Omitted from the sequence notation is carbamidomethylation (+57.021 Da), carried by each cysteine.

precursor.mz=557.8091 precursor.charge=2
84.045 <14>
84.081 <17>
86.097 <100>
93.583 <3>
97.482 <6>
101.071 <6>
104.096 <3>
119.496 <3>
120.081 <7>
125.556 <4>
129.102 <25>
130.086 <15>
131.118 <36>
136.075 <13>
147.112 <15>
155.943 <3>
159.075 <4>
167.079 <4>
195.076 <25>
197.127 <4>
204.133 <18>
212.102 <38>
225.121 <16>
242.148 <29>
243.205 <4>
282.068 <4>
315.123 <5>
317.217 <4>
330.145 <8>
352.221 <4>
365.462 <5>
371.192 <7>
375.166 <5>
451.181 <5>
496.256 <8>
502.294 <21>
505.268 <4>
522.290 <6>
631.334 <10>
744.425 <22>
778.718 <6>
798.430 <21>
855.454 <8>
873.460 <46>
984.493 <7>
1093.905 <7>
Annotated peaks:
y1 +K 147.11
y2 +G 204.13
y3 +L 317.22
y5 +GQ 502.29
y6 +E 631.33
y7 +L 744.43
y8 +E 873.46
b2 +LQ 242.15
b3 +E 371.19
y1-H2O 129.10
y1-NH3 130.09
y8-H2O 855.45
y9-NH3 984.49
b2-NH3 225.12
immonium E-H2O 84.05
immonium K-NH3 84.08
immonium L/I 86.10
immonium Q 101.07
Peptide matches: {"LQELEGQLGK": "99%"}
Modified residues: none | Elemental formula: C48H83N13O17 | Monoisotopic mass: 1113.6030 Da | Error: +0.6 ppm | Bond coverage: 7 of 9 | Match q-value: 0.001 | Source protein: Myb-like domain-containing protein (GSPATT00014237001, A0D8A3) | Residues: 186-195 | Measured neutral mass: 1113.604 Da

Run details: Sample species: Paramecium tetraurelia. Enzyme: trypsin. For these measurements the instrument was timsTOF Pro 2.